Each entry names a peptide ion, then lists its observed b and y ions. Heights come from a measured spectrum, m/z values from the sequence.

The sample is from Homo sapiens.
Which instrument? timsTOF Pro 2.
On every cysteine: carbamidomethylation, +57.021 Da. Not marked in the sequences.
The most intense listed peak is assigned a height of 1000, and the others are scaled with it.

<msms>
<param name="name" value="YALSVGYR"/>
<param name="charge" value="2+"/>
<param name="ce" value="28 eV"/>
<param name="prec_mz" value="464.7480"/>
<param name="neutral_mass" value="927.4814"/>
<mz_array>235.108 348.192 395.204 494.272 581.304 694.388 765.425</mz_array>
<intensity_array>326 1000 391 982 965 665 435</intensity_array>
<label>"b2" "b3" "y3" "y4" "y5" "y6" "y7"</label>
</msms>

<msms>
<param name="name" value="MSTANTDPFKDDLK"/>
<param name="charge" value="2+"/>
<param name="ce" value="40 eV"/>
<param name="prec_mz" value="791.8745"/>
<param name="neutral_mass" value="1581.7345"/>
<mz_array>260.197 618.346 862.467 977.494 1078.542 1192.584</mz_array>
<intensity_array>913 793 452 762 1000 563</intensity_array>
<label>"y2" "y5" "y7" "y8" "y9" "y10"</label>
</msms>

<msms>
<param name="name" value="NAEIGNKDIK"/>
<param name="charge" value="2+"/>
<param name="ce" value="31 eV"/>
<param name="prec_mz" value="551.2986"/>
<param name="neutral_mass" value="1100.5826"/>
<mz_array>260.197 315.130 375.224 428.214 503.319 617.362 674.383 787.467 842.400 916.510 955.484 987.547</mz_array>
<intensity_array>323 420 340 216 325 187 1000 333 447 250 180 29</intensity_array>
<label>"y2" "b3" "y3" "b4" "y4" "y5" "y6" "y7" "b8" "y8" "b9" "y9"</label>
</msms>

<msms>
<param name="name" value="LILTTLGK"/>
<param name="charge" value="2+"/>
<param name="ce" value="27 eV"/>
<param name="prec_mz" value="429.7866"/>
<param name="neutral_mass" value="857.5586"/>
<mz_array>418.266 441.307 519.314 632.398 745.482</mz_array>
<intensity_array>659 485 747 1000 393</intensity_array>
<label>"y4" "b4" "y5" "y6" "y7"</label>
</msms>

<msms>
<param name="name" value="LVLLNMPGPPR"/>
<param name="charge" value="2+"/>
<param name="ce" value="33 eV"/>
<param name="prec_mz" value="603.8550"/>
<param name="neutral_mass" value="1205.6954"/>
<mz_array>326.244 369.224 523.299 654.339 768.382 781.464 838.486 881.466 994.550 1093.619</mz_array>
<intensity_array>237 300 1000 265 463 226 247 300 307 389</intensity_array>
<label>"b3" "y3" "y5" "y6" "y7" "b7" "b8" "y8" "y9" "y10"</label>
</msms>

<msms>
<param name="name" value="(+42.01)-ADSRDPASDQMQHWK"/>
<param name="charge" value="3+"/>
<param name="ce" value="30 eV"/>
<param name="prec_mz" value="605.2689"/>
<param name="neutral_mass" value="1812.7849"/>
<mz_array>333.192 378.170 429.208 530.237 543.228 587.242 598.310 614.282 684.295 729.350 755.332 834.347 842.364 857.409 957.391 972.436 1059.468 1085.449 1344.548</mz_array>
<intensity_array>221 657 667 402 569 402 500 863 480 838 1000 392 466 397 623 265 476 711 382</intensity_array>
<label>"y2" "b7^2+" "y6^2+" "y8^2+" "b10^2+" "b5" "y4" "y10^2+" "b6" "y5" "b7" "b14^2+" "b8" "y6" "b9" "y7" "y8" "b10" "b12"</label>
</msms>

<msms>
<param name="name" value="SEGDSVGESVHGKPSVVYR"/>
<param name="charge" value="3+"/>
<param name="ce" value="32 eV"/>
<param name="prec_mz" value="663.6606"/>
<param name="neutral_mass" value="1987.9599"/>
<mz_array>274.103 389.130 521.793 575.231 614.844 632.252 679.365 707.875 720.404 757.410 761.295 800.926 848.327 858.439 886.950 905.520 1042.579</mz_array>
<intensity_array>366 91 584 283 381 313 286 688 298 460 439 251 215 416 1000 242 242</intensity_array>
<label>"b3" "b4" "y9^2+" "b6" "y11^2+" "b7" "y12^2+" "y13^2+" "y6" "y14^2+" "b8" "y15^2+" "b9" "y16^2+" "y17^2+" "y8" "y9"</label>
</msms>

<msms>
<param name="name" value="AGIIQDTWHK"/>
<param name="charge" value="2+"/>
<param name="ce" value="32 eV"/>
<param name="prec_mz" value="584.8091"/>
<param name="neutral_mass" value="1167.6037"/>
<mz_array>242.150 284.172 355.234 470.251 483.293 571.299 598.320 686.326 699.367 814.384 885.446 927.468 1022.505 1040.552</mz_array>
<intensity_array>393 425 186 600 263 417 281 417 474 1000 411 870 186 133</intensity_array>
<label>"b3" "y2" "b4" "y3" "b5" "y4" "b6" "y5" "b7" "y6" "b8" "y7" "b9" "y8"</label>
</msms>

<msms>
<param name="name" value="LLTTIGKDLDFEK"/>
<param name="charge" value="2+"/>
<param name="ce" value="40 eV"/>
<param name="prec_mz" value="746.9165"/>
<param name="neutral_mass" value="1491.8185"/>
<mz_array>227.175 328.223 423.224 429.271 538.251 542.355 651.335 766.362 842.498 894.457 951.478 955.582 1064.562 1070.609 1165.610 1266.658</mz_array>
<intensity_array>416 743 448 509 472 1000 893 112 453 827 930 430 472 519 402 374</intensity_array>
<label>"b2" "b3" "y3" "b4" "y4" "b5" "y5" "y6" "b8" "y7" "y8" "b9" "y9" "b10" "y10" "y11"</label>
</msms>

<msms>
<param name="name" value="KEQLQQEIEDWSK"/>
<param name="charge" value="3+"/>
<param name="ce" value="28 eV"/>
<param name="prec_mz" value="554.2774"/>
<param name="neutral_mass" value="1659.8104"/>
<mz_array>420.224 499.269 499.287 638.314 664.294 755.405 777.378 884.447 906.420 1034.479</mz_array>
<intensity_array>355 785 1000 600 890 250 435 380 305 305</intensity_array>
<label>"y3" "b8^2+" "b4" "y10^2+" "y5" "b6" "y6" "b7" "y7" "y8"</label>
</msms>

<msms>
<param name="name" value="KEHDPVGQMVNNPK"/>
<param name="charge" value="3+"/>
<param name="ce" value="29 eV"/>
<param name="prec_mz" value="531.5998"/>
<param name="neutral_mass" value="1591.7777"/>
<mz_array>351.684 358.208 446.220 472.251 510.231 542.284 571.320 607.283 702.360 706.352 763.373 830.419 887.440 891.432 1022.472</mz_array>
<intensity_array>334 383 434 93 600 518 328 253 765 337 343 337 1000 220 142</intensity_array>
<label>"y6^2+" "y3" "b8^2+" "y4" "b4" "y10^2+" "y5" "b5" "y6" "b6" "b7" "y7" "y8" "b8" "b9"</label>
</msms>